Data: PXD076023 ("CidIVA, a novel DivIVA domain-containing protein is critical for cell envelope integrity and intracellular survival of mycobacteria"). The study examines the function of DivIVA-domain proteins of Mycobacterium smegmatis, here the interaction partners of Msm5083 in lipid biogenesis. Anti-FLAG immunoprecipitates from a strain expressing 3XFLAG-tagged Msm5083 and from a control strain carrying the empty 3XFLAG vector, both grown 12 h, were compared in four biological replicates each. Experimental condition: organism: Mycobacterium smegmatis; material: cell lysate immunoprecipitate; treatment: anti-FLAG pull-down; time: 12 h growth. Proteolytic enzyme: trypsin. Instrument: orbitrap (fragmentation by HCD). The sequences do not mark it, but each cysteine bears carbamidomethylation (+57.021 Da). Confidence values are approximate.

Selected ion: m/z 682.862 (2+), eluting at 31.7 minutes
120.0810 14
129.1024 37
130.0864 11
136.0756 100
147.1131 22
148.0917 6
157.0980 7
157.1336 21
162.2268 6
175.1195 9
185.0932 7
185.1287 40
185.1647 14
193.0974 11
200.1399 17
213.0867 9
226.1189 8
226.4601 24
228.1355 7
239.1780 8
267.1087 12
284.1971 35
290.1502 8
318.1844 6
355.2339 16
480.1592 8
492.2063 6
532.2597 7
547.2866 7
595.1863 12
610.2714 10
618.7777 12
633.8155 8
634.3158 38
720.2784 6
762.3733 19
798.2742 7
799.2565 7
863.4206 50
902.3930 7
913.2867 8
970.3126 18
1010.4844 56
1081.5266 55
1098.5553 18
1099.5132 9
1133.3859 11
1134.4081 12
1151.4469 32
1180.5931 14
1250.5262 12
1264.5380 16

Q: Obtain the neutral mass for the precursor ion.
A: 1363.709 Da, from (m/z − 1.00728) × 2.

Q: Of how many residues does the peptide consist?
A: Residues: 13.

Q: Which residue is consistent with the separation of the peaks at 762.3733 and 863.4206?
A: Observed 101.0473, residue mass 101.0477, matched to threonine (T).

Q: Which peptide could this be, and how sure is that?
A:
#1 ALVAFTQSGDTVR (confidence 0.99)

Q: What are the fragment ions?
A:
| m/z | ion |
|---|---|
| 120.0810 | Imm-F |
| 157.1336 | a(2)+ |
| 175.1195 | y(1)+ |
| 185.1287 | b(2)+ |
| 284.1971 | b(3)+ |
| 355.2339 | b(4)+ |
| 532.2597 | y(10)-H2O++ |
| 547.2866 | y(5)+ |
| 634.3158 | y(6)+ |
| 762.3733 | y(7)+ |
| 863.4206 | y(8)+ |
| 1010.4844 | y(9)+ |
| 1081.5266 | y(10)+ |
| 1180.5931 | y(11)+ |